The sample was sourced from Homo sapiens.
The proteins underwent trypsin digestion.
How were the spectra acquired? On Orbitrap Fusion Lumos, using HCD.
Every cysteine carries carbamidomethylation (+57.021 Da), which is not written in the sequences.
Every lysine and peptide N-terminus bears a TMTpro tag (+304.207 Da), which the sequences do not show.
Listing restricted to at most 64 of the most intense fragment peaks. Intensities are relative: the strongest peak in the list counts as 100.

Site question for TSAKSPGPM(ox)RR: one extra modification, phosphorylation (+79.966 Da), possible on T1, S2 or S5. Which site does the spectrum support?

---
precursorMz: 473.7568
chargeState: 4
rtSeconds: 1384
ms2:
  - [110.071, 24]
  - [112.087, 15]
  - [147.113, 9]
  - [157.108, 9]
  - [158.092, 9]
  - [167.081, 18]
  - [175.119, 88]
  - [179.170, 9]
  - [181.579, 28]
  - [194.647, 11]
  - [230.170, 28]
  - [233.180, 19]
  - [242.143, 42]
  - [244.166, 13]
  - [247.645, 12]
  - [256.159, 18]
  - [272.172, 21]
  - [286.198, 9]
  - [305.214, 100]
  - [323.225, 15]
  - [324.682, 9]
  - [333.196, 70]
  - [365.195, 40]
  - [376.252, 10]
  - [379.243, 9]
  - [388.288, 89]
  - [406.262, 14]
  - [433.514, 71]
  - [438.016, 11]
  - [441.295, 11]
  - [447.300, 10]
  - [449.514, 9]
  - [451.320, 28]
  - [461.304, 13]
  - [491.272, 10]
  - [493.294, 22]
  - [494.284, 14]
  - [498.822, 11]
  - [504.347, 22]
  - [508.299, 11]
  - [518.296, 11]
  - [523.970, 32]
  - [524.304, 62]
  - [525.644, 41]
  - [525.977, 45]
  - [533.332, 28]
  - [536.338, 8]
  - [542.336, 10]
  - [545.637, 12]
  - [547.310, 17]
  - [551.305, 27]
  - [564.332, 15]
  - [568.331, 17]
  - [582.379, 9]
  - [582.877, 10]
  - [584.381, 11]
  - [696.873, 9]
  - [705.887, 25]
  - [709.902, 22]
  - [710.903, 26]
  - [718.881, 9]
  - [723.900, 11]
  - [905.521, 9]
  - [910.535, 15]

Answer: S5 (TSAKS(ph)PGPM(ox)RR). b2 at 493.294, b4++ at 498.822 and b3 at 564.332 can be explained by S5 but not by S2. Putting the modification on S5 matches b1 at 406.262, b2 at 493.294 and b3 at 564.332; putting it on T1 does not.

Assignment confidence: 99%
Assignments:
305.214,cleaved tag
175.119,y1
333.196,y6-CH4SO++
365.195,y6++
533.332,b5-H3PO4++
493.294,b2
568.331,y5-CH4SO
112.087,R-NH3 immonium
564.332,b3
406.262,b1
498.822,b4++
158.092,y1-NH3
157.108,y1-H2O
536.338,a3